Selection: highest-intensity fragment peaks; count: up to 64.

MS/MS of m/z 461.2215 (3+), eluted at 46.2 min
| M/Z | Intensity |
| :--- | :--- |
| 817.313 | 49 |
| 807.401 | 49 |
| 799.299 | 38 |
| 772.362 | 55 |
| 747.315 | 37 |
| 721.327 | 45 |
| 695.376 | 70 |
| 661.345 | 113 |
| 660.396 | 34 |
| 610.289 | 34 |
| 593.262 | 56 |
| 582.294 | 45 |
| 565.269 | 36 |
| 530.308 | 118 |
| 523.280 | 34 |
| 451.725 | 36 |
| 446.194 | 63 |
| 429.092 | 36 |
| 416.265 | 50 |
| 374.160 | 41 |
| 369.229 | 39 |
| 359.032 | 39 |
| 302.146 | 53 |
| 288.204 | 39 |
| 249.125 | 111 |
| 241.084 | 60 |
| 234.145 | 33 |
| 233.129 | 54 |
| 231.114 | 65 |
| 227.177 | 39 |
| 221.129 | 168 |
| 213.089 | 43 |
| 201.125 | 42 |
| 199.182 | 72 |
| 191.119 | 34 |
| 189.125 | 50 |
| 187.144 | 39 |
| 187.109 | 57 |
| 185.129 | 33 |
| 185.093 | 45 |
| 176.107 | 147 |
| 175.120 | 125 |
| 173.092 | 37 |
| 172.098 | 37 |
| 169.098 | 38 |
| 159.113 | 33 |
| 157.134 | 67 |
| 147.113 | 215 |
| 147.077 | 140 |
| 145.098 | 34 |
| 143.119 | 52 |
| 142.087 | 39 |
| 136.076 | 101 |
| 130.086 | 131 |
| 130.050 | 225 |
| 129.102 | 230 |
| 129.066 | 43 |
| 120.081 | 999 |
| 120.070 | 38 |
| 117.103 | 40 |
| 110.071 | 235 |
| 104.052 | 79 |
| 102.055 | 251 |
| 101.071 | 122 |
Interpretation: K(cm)DSGFQMNQLR 0.70
Neutral mass: 1380.643 Da
Peak identities: 101.071 [immonium Q] | 104.052 [immonium M] | 120.081 [immonium F] | 159.113 [a1] | 175.120 [y1] | 288.204 [y2] | 416.265 [y3] | 446.194 [b4] | 530.308 [y4] | 565.269 [a5] | 593.262 [b5] | 661.345 [y5] | 721.327 [b6]

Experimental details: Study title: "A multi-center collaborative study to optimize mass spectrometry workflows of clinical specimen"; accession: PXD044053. In terms of species, the sample is from Homo sapiens. The protein sample was treated with trypsin for digestion. Note that fragmentation was by HCD.